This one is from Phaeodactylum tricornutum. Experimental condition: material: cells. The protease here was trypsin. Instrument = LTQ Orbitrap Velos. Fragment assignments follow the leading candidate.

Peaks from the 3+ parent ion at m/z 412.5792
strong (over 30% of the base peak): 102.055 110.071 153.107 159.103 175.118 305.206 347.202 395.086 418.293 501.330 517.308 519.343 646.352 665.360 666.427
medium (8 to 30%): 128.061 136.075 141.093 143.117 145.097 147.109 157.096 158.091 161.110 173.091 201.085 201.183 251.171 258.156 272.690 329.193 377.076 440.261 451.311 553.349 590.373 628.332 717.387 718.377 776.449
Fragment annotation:
imm. E: 102.055
int(TA-CO): 145.097
y1-NH3: 158.091
int(TA): 173.091
y1: 175.118
int(AE): 201.085
y2-H2O: 258.156
y3-H2O: 329.193
y3: 347.202
b1: 418.293
b2-H2O: 501.330
y5: 517.308
b2: 519.343
b3: 590.373
y6-H2O: 628.332
y6: 646.352
y7: 717.387
b5: 776.449
Interpretation: (itraq8)-LTAEGIATR, probability 99%
Theoretical neutral mass: 1234.7188 Da; Error: -2.5 ppm; Matched intensity: 54%; From protein: transketolase (PHATRDRAFT_29260, B7G5R3); Residues: 570-578; Protein's organism: Phaeodactylum tricornutum; Neutral mass: 1234.716 Da